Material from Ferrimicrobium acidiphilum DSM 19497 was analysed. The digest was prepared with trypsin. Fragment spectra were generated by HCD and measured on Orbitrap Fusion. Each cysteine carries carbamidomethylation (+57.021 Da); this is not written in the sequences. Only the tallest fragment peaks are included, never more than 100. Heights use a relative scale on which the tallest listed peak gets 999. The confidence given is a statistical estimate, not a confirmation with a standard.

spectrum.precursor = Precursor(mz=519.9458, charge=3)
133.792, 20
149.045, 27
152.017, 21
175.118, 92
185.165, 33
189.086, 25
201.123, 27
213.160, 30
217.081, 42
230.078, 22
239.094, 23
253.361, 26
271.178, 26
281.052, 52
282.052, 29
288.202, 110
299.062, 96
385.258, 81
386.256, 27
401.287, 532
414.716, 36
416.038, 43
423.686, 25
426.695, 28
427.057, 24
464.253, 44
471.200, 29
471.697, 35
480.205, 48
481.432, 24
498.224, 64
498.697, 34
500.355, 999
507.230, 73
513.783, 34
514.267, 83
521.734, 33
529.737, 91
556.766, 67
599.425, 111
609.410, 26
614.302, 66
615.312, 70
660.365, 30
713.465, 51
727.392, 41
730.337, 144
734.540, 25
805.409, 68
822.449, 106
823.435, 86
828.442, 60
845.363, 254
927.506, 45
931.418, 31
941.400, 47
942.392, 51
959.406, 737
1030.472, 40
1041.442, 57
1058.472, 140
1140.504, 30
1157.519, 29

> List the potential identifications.
VREETDDNVVILR (very high)

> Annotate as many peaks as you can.
175.12 -> y1+, 288.20 -> y2+, 401.29 -> y3+, 500.36 -> y4+, 599.43 -> y5+, 713.47 -> y6+, 514.27 -> b4+, 615.31 -> b5+, 730.34 -> b6+, 845.36 -> b7+, 959.41 -> b8+, 480.21 -> b8++, 1058.47 -> b9+, 529.74 -> b9++, 271.18 -> y2-NH3+, 513.78 -> y9-H2O++, 941.40 -> b8-H2O+, 942.39 -> b8-NH3+, 471.20 -> b8-H2O++, 471.70 -> b8-NH3++, 1041.44 -> b9-NH3+, 1140.50 -> b10-NH3+, 1030.47 -> a9+, 185.17 -> int VI-CO, 189.09 -> int TD-CO, 213.16 -> int VI, 217.08 -> int TD, 230.08 -> int DN

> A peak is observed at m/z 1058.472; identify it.
The peak at m/z 1058.472 comes from b9+, that is, the first 9 residues (VREETDDNV), charge 1+.